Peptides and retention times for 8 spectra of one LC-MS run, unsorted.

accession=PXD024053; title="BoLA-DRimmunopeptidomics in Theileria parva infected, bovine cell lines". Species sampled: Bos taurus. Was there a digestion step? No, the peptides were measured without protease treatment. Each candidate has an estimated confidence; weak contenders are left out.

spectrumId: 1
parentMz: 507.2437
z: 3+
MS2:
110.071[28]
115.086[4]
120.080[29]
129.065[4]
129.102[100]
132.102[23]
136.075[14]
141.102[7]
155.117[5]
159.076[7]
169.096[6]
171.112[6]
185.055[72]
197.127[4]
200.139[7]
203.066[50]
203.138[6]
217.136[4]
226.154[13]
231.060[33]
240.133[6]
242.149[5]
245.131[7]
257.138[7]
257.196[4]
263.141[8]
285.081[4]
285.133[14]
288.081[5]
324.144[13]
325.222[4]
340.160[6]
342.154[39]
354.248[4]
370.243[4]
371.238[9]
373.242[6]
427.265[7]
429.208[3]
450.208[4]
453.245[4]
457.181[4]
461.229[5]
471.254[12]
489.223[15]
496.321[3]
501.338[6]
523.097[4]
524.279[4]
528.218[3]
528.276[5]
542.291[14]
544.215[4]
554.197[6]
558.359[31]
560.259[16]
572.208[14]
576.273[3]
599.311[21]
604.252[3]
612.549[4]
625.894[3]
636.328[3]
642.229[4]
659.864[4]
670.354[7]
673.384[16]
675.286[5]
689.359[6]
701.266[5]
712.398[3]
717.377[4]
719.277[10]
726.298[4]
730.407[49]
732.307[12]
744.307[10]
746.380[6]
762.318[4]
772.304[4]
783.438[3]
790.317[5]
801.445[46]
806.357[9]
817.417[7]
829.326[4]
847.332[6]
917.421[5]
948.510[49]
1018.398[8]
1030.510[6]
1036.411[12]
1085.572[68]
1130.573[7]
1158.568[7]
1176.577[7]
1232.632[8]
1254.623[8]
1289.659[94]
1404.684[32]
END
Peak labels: {"y1 +I": 132.102, "y2 +A": 203.138, "y4 +LG": 373.242, "y5 +K": 501.338, "y6 +G": 558.359, "y7 +D": 673.384, "y8 +G": 730.407, "y9 +A": 801.445, "y10 +F": 948.510, "y11 +H": 1085.572, "y12 +F": 1232.632, "y13 +G": 1289.659, "y14 +D": 1404.684, "b2 +DD": 231.060, "b3 +G": 288.081, "b5 +FH": 572.208, "b6 +F": 719.277, "b7 +A": 790.317, "b8 +G": 847.332, "y3-H2O": 242.149, "y8-H2O": 712.398, "y9-H2O": 783.438, "y13-H2O(2+)": 636.328, "b5-H2O": 554.197, "b6-H2O": 701.266, "b7-H2O": 772.304, "b8-H2O": 829.326, "a2": 203.066, "a5": 544.215, "a7": 762.318, "int(AG)": 129.065, "int(LG)": 171.112, "int(FH-CO)": 257.138, "int(FH)": 285.133, "int(GFH)": 342.154, "int(KLGA)": 370.243, "int(DGFH)": 457.181, "int(GFHF)": 489.223, "imm(H)": 110.071, "imm(F)": 120.080}
Putative peptide: DDGFHFAGDGKLGAI
Reliability: almost certain, 99%
RT: 58.6 min

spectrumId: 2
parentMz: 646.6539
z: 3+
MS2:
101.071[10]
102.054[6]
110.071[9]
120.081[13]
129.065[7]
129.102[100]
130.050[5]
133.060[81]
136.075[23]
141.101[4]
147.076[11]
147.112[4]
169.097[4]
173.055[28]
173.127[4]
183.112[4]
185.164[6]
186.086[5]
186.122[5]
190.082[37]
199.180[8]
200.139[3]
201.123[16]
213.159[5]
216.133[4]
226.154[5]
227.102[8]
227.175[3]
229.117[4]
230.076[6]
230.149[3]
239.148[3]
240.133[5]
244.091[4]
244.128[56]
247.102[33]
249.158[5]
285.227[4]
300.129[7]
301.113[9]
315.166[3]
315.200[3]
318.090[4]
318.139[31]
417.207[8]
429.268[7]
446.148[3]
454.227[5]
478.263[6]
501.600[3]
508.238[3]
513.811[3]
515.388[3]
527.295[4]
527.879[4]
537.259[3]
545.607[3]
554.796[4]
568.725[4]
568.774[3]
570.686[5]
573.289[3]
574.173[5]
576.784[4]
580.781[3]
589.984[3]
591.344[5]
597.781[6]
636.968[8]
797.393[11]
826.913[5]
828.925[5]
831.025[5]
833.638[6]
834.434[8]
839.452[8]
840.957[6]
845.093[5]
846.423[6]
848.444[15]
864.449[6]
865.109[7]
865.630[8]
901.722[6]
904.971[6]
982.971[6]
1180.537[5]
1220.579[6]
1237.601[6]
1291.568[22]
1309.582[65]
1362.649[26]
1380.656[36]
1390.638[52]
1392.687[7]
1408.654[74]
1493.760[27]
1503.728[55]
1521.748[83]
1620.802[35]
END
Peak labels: {"y1 +N": 133.060, "y2 +G": 190.082, "y3 +G": 247.102, "y4 +A": 318.139, "y5 +V": 417.207, "b2 +EV": 229.117, "b5 +KDT": 573.289, "b7 +YK": 864.449, "b10(2+) +QDS": 597.781, "b11 +D": 1309.582, "b12 +V": 1408.654, "b13 +L": 1521.748, "b14 +V": 1620.802, "b15(2+) +A": 846.423, "y2-NH3": 173.055, "y3-NH3": 230.076, "y4-H2O": 300.129, "y4-NH3": 301.113, "b4-H2O": 454.227, "b11-H2O": 1291.568, "b12-H2O": 1390.638, "b13-H2O": 1503.728, "a1": 102.054, "a2": 201.123, "a12": 1380.656, "int(AG)": 129.065, "int(VL-CO)": 185.164, "int(AGG)": 186.086, "int(VL)": 213.159, "int(KD-CO)": 216.133, "int(QD)": 244.091, "int(KD)": 244.128, "int(DSD)": 318.090, "int(QDSD)": 446.148, "int(KDTY)": 508.238, "imm(Q)": 101.071, "imm(Y)": 136.075}
Putative peptide: EVKDTYKQDSDVLVAGGN
Reliability: almost certain, 99%
RT: 38.1 min

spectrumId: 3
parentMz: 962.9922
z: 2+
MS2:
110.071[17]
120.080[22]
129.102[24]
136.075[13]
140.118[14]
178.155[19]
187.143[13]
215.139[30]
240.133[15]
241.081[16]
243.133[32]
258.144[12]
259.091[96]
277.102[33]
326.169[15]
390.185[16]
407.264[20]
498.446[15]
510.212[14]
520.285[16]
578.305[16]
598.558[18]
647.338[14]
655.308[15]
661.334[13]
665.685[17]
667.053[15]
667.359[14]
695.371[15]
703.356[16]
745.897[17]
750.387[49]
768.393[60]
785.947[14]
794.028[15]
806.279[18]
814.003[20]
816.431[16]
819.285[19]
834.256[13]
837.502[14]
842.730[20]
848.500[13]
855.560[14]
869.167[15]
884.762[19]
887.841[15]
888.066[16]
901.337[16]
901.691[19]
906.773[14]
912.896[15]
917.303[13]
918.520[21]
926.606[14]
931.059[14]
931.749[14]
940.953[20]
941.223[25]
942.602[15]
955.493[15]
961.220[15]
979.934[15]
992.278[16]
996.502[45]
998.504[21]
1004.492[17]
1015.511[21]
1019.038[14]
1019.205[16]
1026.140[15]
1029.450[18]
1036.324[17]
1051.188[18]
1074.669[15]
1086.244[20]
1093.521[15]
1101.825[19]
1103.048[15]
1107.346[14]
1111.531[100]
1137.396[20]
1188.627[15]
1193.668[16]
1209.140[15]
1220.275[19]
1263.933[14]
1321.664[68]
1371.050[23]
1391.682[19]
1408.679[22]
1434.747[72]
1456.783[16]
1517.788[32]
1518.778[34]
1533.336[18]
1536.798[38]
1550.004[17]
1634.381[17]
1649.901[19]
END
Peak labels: {"y2 +EE": 277.102, "y3 +I": 390.185, "b2 +EK": 258.144, "b5 +YYA": 655.308, "b6 +I": 768.393, "b8 +EV": 996.502, "b9 +D": 1111.531, "b11 +PL": 1321.664, "b11(2+)": 661.334, "b12 +L": 1434.747, "y2-H2O": 259.091, "b2-H2O": 240.133, "b6-H2O": 750.387, "b9-H2O": 1093.521, "b13-H2O": 1517.788, "b13-NH3": 1518.778, "b14-NH3(2+)": 816.431, "int(DPL)": 326.169, "imm(Y)": 136.075}
Putative peptide: EKYYAIEVDPLLTIEE
Reliability: almost certain, 99%
RT: 76.5 min

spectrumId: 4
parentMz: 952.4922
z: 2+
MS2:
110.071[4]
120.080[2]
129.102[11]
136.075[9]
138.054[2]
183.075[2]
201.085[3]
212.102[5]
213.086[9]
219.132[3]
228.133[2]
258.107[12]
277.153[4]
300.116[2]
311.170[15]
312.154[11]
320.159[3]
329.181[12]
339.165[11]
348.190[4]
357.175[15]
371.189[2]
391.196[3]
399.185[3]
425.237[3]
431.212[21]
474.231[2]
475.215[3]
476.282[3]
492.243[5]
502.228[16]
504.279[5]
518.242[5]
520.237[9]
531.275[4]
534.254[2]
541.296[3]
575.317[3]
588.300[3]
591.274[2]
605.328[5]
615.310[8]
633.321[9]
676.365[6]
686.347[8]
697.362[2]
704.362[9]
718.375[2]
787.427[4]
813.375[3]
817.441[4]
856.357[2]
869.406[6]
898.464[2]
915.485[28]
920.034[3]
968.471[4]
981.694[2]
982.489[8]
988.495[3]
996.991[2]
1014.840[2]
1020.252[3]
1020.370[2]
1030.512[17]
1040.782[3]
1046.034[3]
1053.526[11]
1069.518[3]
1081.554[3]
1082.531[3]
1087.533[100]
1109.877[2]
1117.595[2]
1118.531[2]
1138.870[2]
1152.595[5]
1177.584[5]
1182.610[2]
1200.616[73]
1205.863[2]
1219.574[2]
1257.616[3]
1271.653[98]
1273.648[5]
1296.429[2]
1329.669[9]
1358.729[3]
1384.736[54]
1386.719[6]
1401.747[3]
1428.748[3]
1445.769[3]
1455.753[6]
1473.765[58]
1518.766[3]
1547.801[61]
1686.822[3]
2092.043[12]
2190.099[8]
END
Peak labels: {"y2 +VT": 219.132, "y4 +PD": 431.212, "y5 +S": 518.242, "y7 +RL": 787.427, "y8 +Q": 915.485, "y9 +D": 1030.512, "y10 +G": 1087.533, "y11 +L": 1200.616, "y12 +A": 1271.653, "y13 +L": 1384.736, "y14 +Y": 1547.801, "b2 +EA": 201.085, "b3 +G": 258.107, "b4 +V": 357.175, "b5 +Y": 520.237, "b6 +L": 633.321, "b7 +A": 704.362, "b8 +L": 817.441, "b12": 1273.648, "b13 +L": 1386.719, "b14 +S": 1473.765, "y8-NH3": 898.464, "y10-H2O": 1069.518, "y11-H2O": 1182.610, "b2-H2O": 183.075, "b4-H2O": 339.165, "b5-H2O": 502.228, "b6-H2O": 615.310, "b7-H2O": 686.347, "b14-H2O": 1455.753, "a4": 329.181, "a5": 492.243, "a6": 605.328, "a7": 676.365, "a13": 1358.729, "a14": 1445.769, "int(PD)": 213.086, "int(AGV)": 228.133, "int(YL)": 277.153, "int(SPD)": 300.116, "int(PDV)": 312.154, "int(GVY)": 320.159, "int(YLA)": 348.190, "int(AGVY)": 391.196, "int(SPDV)": 399.185, "imm(Y)": 136.075}
Putative peptide: EAGVYLALGDQRLSPDVT
Reliability: almost certain, 99%
RT: 63.9 min

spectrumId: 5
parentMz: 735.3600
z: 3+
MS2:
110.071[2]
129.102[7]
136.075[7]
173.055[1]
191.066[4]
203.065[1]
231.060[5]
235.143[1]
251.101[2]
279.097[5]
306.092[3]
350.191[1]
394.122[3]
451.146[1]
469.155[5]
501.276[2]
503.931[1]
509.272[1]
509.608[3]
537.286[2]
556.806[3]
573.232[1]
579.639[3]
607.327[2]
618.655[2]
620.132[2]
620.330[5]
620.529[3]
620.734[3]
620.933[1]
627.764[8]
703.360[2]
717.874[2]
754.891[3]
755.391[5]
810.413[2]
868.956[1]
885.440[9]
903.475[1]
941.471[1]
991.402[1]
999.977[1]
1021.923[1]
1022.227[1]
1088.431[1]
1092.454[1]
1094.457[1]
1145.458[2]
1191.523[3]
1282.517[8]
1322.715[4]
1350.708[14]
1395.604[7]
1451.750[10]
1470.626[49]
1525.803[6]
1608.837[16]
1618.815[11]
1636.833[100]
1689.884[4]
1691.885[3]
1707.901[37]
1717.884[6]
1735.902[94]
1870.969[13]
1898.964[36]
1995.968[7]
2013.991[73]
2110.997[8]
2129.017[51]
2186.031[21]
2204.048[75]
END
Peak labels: {"y2 +DG": 191.066, "y3 +D": 306.092, "y4 +Y": 469.155, "y9": 991.402, "y10 +T": 1092.454, "y11 +V": 1191.523, "b5": 501.276, "b7(2+) +PT": 350.191, "b9 +GE": 885.440, "b11(2+) +KV": 556.806, "b12(2+) +T": 607.327, "b13 +H": 1350.708, "b14 +T": 1451.750, "b15(2+) +G": 754.891, "b16 +Q": 1636.833, "b17 +V": 1735.902, "b18 +Y": 1898.964, "b19 +D": 2013.991, "b20 +D": 2129.017, "y2-H2O": 173.055, "y4-H2O": 451.146, "b14-NH3(2+)": 717.874, "b16-H2O": 1618.815, "b16-NH3(2+)": 810.413, "b17-H2O": 1717.884, "b18-NH3(2+)": 941.471, "b19-H2O": 1995.968, "b20-H2O": 2110.997, "a2": 129.102, "a13": 1322.715, "a16": 1608.837, "a17": 1707.901, "a18": 1870.969, "precursor": 2204.048, "int(DD-CO)": 203.065, "int(DD)": 231.060, "int(YD-CO)": 251.101, "int(YD)": 279.097, "int(YDD)": 394.122, "imm(H)": 110.071, "imm(Y)": 136.075, "b15(2+) isotope": 755.391}
Putative peptide: GVRTSPTGEKVTHTGQVYDDG
Reliability: almost certain, 99%
RT: 27.5 min

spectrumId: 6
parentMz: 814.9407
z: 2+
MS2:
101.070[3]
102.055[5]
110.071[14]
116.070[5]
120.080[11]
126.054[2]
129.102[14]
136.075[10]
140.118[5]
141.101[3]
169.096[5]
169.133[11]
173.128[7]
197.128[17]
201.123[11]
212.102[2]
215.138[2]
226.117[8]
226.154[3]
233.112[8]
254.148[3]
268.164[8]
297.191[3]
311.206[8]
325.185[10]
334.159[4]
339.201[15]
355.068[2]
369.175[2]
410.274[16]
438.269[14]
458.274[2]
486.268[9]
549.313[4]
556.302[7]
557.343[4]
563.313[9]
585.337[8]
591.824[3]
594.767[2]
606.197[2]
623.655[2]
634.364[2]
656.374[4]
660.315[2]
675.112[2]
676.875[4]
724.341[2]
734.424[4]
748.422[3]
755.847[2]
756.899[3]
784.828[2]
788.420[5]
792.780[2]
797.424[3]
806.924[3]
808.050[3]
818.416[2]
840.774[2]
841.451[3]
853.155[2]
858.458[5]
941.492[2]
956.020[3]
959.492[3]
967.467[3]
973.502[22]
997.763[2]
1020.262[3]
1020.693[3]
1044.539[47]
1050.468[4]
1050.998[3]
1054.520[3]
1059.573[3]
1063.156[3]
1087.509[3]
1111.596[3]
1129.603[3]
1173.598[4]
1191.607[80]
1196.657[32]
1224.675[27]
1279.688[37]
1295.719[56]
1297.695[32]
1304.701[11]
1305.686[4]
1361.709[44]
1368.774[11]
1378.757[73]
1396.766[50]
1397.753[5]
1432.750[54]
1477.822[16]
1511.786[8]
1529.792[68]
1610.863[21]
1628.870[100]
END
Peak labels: {"y2 +VD": 233.112, "y3 +T": 334.159, "y7": 788.420, "y9 +NA": 973.502, "y10 +A": 1044.539, "y11 +F": 1191.607, "y12 +L": 1304.701, "y13 +G": 1361.709, "y14 +A": 1432.750, "y15 +P": 1529.792, "b2 +VP": 197.128, "b3 +A": 268.164, "b4 +G": 325.185, "b5 +L": 438.269, "b6 +F": 585.337, "b7 +A": 656.374, "b9 +NA": 841.451, "b11 +RN": 1111.596, "b11(2+)": 556.302, "b12 +L": 1224.675, "b13 +A": 1295.719, "b14 +T": 1396.766, "b15(2+) +V": 748.422, "y11-H2O": 1173.598, "y15-H2O": 1511.786, "b14-H2O": 1378.757, "b15-H2O": 1477.822, "a2": 169.133, "a4": 297.191, "a5": 410.274, "a6": 557.343, "a14": 1368.774, "precursor": 1628.870, "int(PA-CO)": 141.101, "int(PA)": 169.096, "int(TV-CO)": 173.128, "int(TV)": 201.123, "int(PAG)": 226.117, "int(PAGL)": 339.201, "int(PAGLF)": 486.268, "imm(F)": 120.080}
Putative peptide: VPAGLFANARNLATVD
Reliability: almost certain, 99%
RT: 59.9 min

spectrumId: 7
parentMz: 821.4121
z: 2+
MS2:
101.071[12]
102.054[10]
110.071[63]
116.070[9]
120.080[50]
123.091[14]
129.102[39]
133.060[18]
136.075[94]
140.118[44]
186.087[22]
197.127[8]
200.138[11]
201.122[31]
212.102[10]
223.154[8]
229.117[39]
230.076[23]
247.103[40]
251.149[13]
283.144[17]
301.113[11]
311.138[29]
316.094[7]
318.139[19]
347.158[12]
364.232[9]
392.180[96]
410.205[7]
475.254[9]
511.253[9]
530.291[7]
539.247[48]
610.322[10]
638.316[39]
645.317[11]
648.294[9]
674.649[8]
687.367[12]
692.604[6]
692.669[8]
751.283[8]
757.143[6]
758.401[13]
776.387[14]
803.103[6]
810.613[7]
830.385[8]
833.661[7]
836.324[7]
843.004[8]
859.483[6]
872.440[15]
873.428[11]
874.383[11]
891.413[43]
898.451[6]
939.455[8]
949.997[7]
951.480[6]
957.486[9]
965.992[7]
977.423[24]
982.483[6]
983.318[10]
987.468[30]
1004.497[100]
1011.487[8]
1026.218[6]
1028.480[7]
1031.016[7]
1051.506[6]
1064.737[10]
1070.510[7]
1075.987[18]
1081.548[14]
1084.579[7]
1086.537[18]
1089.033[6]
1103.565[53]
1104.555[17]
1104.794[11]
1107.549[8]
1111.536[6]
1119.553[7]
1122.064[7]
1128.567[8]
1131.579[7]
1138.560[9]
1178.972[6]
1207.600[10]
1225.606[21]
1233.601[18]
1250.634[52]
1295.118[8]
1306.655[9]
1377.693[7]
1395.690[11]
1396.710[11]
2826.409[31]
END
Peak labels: {"y1 +N": 133.060, "y2 +N": 247.103, "y3 +A": 318.139, "y7": 648.294, "y8 +K": 776.387, "y9 +D": 891.413, "y10 +L": 1004.497, "y11 +V": 1103.565, "y12 +F": 1250.634, "b2 +DL": 229.117, "b3 +Y": 392.180, "b4 +F": 539.247, "b5 +V": 638.316, "b9": 1081.548, "b11 +GS": 1225.606, "y2-NH3": 230.076, "y3-NH3": 301.113, "y9-NH3": 874.383, "y10-NH3": 987.468, "y11-NH3": 1086.537, "y12-NH3": 1233.601, "b11-H2O": 1207.600, "b12-H2O": 1306.655, "b13-H2O": 1377.693, "a2": 201.122, "a4": 511.253, "a5": 610.322, "int(AN)": 186.087, "int(YF-CO)": 283.144, "int(YF)": 311.138, "int(YFV)": 410.205, "int(FVLD)": 475.254, "imm(F)": 120.080, "imm(Y)": 136.075}
Putative peptide: DLYFVLDKSGSVANN
Reliability: almost certain, 99%
RT: 65.0 min

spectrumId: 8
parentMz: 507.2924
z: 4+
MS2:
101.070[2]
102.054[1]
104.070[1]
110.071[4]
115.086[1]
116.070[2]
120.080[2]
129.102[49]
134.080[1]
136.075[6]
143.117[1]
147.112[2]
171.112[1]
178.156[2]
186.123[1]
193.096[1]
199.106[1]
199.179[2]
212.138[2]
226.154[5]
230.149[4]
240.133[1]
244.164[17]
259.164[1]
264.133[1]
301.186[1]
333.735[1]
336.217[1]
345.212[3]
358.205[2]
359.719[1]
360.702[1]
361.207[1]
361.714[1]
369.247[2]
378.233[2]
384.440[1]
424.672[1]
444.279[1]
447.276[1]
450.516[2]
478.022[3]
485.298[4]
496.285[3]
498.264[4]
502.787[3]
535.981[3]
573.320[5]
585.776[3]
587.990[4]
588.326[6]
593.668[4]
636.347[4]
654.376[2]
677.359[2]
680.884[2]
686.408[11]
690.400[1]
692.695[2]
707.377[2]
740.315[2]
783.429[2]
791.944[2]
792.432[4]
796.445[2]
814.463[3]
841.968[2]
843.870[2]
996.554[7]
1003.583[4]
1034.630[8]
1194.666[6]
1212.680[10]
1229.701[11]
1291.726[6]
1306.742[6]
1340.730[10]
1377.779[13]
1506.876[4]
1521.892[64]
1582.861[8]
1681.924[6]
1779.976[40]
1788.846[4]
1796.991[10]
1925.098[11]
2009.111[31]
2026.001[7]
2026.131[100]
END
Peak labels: {"y1 +K": 147.112, "y2 +P": 244.164, "y3 +T": 345.212, "y4 +V": 444.279, "y5 +E": 573.320, "y6 +L": 686.408, "y7 +Q": 814.463, "y11": 1306.742, "y12 +A": 1377.779, "y15 +QYK": 1796.991, "y16 +K": 1925.098, "b2 +TK": 230.149, "b3 +Q": 358.205, "b6(2+) +YKA": 360.702, "b10": 1212.680, "b11 +Q": 1340.730, "b13 +LE": 1582.861, "b14 +V": 1681.924, "y1-H2O": 129.102, "y2-H2O": 226.154, "y7-H2O": 796.445, "y10-H2O(2+)": 588.326, "y12-NH3(2+)": 680.884, "y15-NH3": 1779.976, "b2-H2O": 212.138, "b10-H2O": 1194.666, "precursor-H2O(4+)": 502.787, "precursor": 2026.131, "imm(Q)": 101.070, "imm(E)": 102.054, "imm(H)": 110.071, "imm(Y)": 136.075}
Putative peptide: TKQYKALKNHQLEVTPK
Reliability: almost certain, 99%
RT: 25.4 min